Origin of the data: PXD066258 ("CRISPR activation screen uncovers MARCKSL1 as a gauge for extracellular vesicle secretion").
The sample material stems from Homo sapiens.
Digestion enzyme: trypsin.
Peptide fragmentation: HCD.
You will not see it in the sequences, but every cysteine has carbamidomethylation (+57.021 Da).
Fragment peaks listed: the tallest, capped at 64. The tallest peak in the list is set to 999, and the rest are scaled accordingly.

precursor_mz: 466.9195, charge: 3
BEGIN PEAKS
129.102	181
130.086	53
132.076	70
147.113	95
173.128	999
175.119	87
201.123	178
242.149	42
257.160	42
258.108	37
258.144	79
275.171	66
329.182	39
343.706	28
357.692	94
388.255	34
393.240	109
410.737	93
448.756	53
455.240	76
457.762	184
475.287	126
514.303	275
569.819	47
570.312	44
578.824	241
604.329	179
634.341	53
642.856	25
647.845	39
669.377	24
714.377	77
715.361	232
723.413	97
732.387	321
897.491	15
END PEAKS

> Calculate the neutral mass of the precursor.
By the relation M = (m/z − 1.00728) × 3, M is 1397.737 Da.

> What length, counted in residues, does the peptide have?
Residue count: 11.

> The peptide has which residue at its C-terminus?
Arginine, written R.

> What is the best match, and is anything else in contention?
NQELEVVRQQR
How sure: firm

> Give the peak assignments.
y8++ 514.303, y9++ 578.824, y7++ 457.762, y6++ 393.240, y1 175.119, y7-H2O++ 448.756, y10-NH3++ 634.341, y9-H2O++ 569.819, y4-NH3 570.312, y5++ 343.706, y10++ 642.856, y5-NH3 669.377, y7-NH3 897.491